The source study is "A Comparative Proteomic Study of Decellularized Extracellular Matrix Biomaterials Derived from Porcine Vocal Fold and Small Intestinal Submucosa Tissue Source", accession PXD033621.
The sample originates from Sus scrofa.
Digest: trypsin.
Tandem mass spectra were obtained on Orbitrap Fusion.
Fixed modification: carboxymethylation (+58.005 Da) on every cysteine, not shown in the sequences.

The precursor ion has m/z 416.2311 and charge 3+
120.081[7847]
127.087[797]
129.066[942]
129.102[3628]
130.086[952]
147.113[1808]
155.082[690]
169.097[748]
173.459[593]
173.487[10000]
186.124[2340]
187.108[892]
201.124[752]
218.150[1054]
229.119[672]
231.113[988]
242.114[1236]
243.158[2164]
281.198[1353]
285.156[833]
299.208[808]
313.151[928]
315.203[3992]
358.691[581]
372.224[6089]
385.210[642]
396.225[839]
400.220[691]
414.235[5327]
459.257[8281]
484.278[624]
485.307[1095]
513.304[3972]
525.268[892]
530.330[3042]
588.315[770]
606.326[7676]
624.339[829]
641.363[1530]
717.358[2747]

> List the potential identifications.
GKLDVQFSGPAK
Match confidence: high

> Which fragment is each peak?
Imm-F (120.08); GP-CO internal (127.09); y1-H2O (129.10); y1-NH3 (130.09); y1 (147.11); GP internal (155.08); b2-NH3 (169.10); b2 (186.12); y2-NH3 (201.12); y2 (218.15); LD internal (229.12); SGP internal (242.11); b3-H2O (281.20); b3 (299.21); SGPA internal (313.15); y3 (315.20); y7-H2O(2+) (358.69); y4 (372.22); b4-H2O (396.23); b4 (414.24); y5 (459.26); a5 (485.31); b5 (513.30); y6-H2O (588.32); y6 (606.33); b6-NH3 (624.34); b6 (641.36); y7-NH3 (717.36)

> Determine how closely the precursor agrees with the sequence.
The expected m/z is 416.2312, making the error -0.2 ppm.

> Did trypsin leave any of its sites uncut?
The chain stayed uncut after K2, which makes 1.

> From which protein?
Filamin A (FLNA, A0A287AW81), residues 905 to 916; it is shared, with other genes numbering 15.